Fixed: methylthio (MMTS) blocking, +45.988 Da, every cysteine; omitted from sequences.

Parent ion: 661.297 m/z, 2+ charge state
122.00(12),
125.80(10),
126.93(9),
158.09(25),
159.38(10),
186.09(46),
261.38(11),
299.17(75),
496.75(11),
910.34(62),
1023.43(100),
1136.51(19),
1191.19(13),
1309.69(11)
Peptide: NAIINCLDEDR
How sure: 90%
Competing matches: none
Share of listed intensity explained: 79%
Organism: Homo sapiens
Measured neutral mass: 1320.579 Da
Order not fixed by the main ion series: N1-A2, N5-R11
Assignments:
* 158.09 = a2
* 186.09 = b2
* 299.17 = b3
* 910.34 = y7
* 1023.43 = y8
* 1136.51 = y9

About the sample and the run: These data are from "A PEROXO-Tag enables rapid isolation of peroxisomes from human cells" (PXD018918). Source species: Homo sapiens. Sample details: strain: HEK293T; material: whole-cell lysate; extract: none (whole-cell digest); pool: Control-PEROXO and HA-PEROXO cells combined, high pH fractionated. Protease for the digest: trypsin. Run on Q Exactive HF-X.